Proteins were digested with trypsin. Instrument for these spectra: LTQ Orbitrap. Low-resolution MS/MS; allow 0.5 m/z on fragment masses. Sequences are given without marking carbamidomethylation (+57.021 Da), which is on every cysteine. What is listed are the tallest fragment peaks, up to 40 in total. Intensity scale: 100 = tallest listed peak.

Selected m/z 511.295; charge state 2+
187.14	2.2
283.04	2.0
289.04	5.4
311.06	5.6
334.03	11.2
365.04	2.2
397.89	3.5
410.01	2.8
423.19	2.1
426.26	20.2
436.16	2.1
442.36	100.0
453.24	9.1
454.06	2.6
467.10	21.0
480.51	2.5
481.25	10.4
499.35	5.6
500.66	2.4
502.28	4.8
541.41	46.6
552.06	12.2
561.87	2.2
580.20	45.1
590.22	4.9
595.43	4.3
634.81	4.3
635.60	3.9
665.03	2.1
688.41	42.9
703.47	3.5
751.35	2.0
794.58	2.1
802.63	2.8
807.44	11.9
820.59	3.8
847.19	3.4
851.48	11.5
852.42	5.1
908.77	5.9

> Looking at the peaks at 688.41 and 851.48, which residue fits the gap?
The distance between the peaks is 163.07, which fits the residue mass of tyrosine (Y), 163.06.

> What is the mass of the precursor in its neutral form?
Computed: 1020.575 Da. Method: (m/z − 1.00728) × 2.

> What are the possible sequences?
IGYFVPAVR, probability 99%

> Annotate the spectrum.
334.03: b3, 426.26: y7^2+, 442.36: y4, 453.24: a4, 481.25: b4, 502.28: prec-H2O^2+, 541.41: y5, 580.20: b5, 688.41: y6, 851.48: y7, 852.42: y7 13C

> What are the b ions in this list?
b3, b4 and b5.

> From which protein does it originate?
Os01g0937100 protein (Os01g0937100, Q8S1V0), residues 327 to 335; the same sequence is also encoded elsewhere (other genes: 1).

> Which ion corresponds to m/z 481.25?
The m/z 481.25 peak is b4, meaning the first 4 residues (IGYF), charge 1+.

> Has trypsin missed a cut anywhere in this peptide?
No site was missed.